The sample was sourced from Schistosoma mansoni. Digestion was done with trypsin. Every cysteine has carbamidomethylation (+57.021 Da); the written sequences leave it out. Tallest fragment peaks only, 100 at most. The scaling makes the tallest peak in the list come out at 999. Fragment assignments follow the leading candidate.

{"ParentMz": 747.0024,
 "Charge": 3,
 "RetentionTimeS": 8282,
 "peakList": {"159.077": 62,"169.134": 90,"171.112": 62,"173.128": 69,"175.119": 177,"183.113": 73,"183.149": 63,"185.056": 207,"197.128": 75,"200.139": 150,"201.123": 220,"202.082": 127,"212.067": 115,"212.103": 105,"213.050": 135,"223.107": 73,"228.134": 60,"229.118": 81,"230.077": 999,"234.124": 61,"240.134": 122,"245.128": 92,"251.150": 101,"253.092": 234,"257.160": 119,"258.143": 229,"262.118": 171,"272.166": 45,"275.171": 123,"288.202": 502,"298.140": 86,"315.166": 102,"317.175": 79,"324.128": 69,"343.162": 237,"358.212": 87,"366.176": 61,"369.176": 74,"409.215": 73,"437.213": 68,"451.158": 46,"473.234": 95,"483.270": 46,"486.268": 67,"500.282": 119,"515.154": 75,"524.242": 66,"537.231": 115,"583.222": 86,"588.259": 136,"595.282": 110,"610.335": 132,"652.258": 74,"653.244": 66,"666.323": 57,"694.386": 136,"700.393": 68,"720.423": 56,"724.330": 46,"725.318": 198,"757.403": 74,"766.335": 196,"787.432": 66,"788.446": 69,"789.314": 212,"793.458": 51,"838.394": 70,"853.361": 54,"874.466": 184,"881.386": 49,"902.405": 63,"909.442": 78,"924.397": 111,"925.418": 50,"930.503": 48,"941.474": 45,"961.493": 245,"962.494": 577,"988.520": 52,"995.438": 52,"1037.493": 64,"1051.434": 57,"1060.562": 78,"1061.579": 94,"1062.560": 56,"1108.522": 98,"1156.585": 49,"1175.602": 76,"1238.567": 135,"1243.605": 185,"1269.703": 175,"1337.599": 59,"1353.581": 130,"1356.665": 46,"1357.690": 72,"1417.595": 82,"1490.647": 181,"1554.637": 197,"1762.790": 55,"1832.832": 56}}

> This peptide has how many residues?
Residues: 20.

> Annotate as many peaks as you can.
275.171 is y2; 537.231 is y4; 652.258 is y5; 789.314 is y6; 902.405 is y7; 1417.595 is y12; 1554.637 is y13; 230.077 is b2; 343.162 is b3; 1337.599 is b13; 925.418 is b17++; 257.160 is y2-H2O; 258.143 is y2-NH3; 473.234 is y4-CH4SO; 588.259 is y5-CH4SO; 725.318 is y6-CH4SO; 909.442 is y8-CH4SO; 1238.567 is y11-CH4SO; 1353.581 is y12-CH4SO; 1490.647 is y13-CH4SO; 1832.832 is y17-CH4SO; 212.067 is b2-H2O; 213.050 is b2-NH3; 202.082 is a2; 315.166 is a3; 324.128 is HDA internal; 366.176 is LHD internal; 437.213 is ALHD internal; 515.154 is HDM(+15.99)D internal

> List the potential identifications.
#1 DNLASALHDAEEALHDM(+15.99)DQK (firm)

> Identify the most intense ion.
That's b2 at m/z 230.077, in other words the first 2 residues (DN), charge 1+.